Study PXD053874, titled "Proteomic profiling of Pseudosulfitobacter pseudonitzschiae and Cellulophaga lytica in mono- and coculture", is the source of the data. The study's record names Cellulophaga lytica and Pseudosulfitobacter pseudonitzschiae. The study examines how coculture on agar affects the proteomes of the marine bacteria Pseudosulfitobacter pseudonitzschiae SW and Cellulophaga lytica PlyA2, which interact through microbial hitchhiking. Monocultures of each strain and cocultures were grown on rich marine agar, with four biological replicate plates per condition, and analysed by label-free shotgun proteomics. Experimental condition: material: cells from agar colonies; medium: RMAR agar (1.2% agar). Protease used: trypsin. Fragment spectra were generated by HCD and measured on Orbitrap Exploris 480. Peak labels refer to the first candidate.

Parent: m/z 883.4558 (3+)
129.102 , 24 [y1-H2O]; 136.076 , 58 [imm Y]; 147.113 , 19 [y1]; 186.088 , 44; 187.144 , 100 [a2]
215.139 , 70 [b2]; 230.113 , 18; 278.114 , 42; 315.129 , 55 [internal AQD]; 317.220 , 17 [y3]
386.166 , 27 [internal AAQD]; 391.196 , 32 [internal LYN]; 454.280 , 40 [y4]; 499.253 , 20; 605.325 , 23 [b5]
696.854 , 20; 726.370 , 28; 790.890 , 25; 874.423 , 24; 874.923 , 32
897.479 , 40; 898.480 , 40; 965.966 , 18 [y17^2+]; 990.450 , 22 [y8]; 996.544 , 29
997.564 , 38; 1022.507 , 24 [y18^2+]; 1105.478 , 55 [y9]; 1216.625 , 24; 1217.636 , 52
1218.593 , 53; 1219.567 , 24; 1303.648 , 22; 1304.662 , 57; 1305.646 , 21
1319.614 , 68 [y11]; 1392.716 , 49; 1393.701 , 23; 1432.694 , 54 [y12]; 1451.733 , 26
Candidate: TLYNLLAAQDILTLDDYEEHLGK
Assignment confidence: 90%
Modifications: none
Chemical formula: C119H186N28O40
Calculated monoisotopic mass: 2647.3381 Da
Mass error: +2.8 ppm
Explained intensity: 48%
Backbone bonds with an ion: 10 of 22
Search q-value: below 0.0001
Source protein: ATPase, P-type (Transporting), HAD superfamily, subfamily IC (Celly_2047, F0RDV8)
Species: Cellulophaga lytica
Observed mass: 2647.346 Da
Order not fixed by the main ion series: T1-L2, Y3-L5, A7-I11, T13-L14, D16-E19, L21-G22